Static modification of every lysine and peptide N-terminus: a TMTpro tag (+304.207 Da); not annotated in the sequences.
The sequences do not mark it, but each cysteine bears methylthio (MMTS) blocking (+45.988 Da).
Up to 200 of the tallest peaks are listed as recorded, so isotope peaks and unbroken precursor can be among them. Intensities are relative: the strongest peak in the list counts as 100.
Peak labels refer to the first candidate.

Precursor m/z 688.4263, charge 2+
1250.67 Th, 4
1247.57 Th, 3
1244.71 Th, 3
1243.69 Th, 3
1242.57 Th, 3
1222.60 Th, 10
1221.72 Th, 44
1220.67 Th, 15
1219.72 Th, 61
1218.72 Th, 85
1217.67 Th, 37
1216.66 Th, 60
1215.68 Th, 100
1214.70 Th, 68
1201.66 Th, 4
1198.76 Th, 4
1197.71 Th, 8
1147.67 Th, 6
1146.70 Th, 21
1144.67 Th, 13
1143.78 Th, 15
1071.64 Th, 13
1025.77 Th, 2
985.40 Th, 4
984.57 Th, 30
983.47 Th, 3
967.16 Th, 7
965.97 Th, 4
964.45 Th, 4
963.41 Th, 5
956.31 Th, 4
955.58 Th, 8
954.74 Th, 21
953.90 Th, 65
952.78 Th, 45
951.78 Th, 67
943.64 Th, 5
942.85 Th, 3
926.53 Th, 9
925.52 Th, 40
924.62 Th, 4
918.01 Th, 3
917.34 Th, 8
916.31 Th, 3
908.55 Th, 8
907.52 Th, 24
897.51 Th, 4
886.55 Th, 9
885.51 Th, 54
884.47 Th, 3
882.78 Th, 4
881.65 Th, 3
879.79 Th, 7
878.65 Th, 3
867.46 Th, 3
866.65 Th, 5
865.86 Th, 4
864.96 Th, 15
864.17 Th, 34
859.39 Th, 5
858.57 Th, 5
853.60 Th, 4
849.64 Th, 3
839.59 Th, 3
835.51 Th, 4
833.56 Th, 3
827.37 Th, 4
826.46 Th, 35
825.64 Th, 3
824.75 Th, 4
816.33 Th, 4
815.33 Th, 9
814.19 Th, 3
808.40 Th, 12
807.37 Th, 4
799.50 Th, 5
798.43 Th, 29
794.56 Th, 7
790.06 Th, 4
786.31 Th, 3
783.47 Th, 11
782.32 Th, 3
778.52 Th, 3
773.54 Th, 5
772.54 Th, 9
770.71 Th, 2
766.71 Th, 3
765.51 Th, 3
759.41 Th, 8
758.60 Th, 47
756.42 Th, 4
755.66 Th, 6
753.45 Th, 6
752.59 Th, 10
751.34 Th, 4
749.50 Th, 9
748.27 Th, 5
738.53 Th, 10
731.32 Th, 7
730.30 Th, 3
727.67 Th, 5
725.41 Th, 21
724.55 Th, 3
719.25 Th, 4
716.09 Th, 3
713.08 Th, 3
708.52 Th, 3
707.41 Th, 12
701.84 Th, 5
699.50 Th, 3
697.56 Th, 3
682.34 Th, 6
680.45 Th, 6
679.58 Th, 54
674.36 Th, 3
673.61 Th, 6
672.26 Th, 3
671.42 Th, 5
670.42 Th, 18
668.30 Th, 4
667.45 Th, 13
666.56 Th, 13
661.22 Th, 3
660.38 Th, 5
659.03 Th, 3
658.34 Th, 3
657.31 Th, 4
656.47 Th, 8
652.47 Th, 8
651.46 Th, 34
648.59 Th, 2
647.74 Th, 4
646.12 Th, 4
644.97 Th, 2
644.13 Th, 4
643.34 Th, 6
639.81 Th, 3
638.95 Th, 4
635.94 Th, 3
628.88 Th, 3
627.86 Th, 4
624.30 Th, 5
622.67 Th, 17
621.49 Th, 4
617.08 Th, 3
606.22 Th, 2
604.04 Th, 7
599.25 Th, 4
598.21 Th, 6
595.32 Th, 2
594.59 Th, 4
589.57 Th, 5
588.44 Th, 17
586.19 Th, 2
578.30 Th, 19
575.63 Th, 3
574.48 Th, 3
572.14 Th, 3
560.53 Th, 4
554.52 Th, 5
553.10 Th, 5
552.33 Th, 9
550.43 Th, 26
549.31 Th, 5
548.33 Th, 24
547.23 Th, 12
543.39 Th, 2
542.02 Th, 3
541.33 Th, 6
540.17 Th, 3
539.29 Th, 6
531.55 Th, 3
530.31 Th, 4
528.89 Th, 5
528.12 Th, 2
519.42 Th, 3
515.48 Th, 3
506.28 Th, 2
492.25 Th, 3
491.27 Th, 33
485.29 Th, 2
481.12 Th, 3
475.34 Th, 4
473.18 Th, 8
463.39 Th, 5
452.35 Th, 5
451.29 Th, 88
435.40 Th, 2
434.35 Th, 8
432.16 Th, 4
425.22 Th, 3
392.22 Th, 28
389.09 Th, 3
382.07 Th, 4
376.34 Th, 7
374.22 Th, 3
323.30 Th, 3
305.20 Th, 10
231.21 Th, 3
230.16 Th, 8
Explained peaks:
ion	m/z
y1 +K	451.29
y2 +V	550.43
y3 +T	651.46
y4 +F	798.43
y5 +S	885.51
y6 +V	984.57
b1 +S	392.22
b2 +V	491.27
b3 +S	578.30
b4 +F	725.41
b5 +T	826.46
b6 +V	925.52
b4-H2O	707.41
b5-H2O	808.40
b6-H2O	907.52
parent-H2O++	679.58
y1 13C	452.35
b2 13C	492.25
y3 13C	652.47
b4-H2O 13C	708.52
y4 13C	799.50
b5 13C	827.37
y5 13C	886.55
b6-H2O 13C	908.55
b6 13C	926.53
y6 13C	985.40
Rank 1: SVSFTVK
Probability correct: 99%
Next best: none found
Modified residues: only the fixed ones; Molecular formula: C51[13C]14H108N10[15N]4O17; Calculated monoisotopic mass: 1374.8368 Da; Mass error: +0.9 ppm; Bond coverage: 6 of 6; Protein match: Very large A-kinase anchor protein (CRYBG3, Q68DQ2); Protein positions: 2421-2427; Taxon: Homo sapiens; Neutral mass: 1374.838 Da

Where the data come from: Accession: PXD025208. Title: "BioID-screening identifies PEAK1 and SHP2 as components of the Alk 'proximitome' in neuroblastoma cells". In terms of species, the sample is from Homo sapiens. Streptavidin pull-down of biotinylated proteins, on-bead LysC/trypsin digestion, TMTpro 16-plex labelling, high-pH reversed-phase fractionation into 5 fractions; nanoLC C18 on Orbitrap Fusion Lumos, SPS-MS3 reporter quantitation. Sample conditions: strain: neuroblastoma cell line expressing inducible ALK-BirA*; material: cells; extract: streptavidin pull-down of biotinylated proteins. Digestion enzyme: trypsin. Instrument: Orbitrap Fusion Lumos, CID. Fragment m/z values are accurate only to about 0.5.